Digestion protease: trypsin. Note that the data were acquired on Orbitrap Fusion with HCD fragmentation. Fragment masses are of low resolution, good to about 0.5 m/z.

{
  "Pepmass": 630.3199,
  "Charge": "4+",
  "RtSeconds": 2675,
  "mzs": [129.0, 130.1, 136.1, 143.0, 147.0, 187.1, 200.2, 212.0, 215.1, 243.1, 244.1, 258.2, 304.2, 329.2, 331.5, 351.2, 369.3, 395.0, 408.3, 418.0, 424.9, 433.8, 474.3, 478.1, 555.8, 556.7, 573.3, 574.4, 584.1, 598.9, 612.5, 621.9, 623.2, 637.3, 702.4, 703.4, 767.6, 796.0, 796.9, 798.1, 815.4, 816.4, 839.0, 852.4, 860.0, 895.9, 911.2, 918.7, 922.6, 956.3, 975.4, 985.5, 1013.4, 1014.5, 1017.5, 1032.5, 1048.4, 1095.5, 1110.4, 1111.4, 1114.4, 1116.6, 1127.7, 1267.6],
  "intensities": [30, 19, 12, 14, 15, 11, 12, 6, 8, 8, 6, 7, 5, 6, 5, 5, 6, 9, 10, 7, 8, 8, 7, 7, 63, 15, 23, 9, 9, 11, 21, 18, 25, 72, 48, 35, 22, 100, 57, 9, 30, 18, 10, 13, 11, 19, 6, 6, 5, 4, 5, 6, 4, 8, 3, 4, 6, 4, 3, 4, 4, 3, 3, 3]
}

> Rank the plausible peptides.
RGATELTHEDYMEGILEVQAKK
Certainty: confident
Close rivals: none found

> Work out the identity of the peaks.
796.0 (b14^2+), 637.3 (b11^2+), 555.8 (b10^2+), 702.4 (y6), 129.0 (a1 or y1-H2O), 815.4 (y7), 623.2 (y11^2+), 573.3 (y5), 767.6 (b13^2+), 895.9 (y15^2+), 816.4 (y7 isotope), 147.0 (y1), 143.0 (b3^2+), 852.4 (b15^2+), 136.1 (imm Y), 408.3 (y7^2+), 574.4 (y5 isotope), 433.8 (b8^2+), 474.3 (y4), 985.5 (y9), 369.3 (b4-NH3), 329.2 (y3-NH3), 1110.4 (b10)

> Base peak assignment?
Ion: b14^2+. m/z: 796.0. Corresponds to the first 14 residues (RGATELTHEDYMEG), charge 2+.

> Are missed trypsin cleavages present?
Yes, 2: after R1 and K21.

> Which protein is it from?
26S proteasome regulatory subunit 6A-A (psmc3-a, O42587), residues 394 to 415; number of other genes with the same peptide: 2.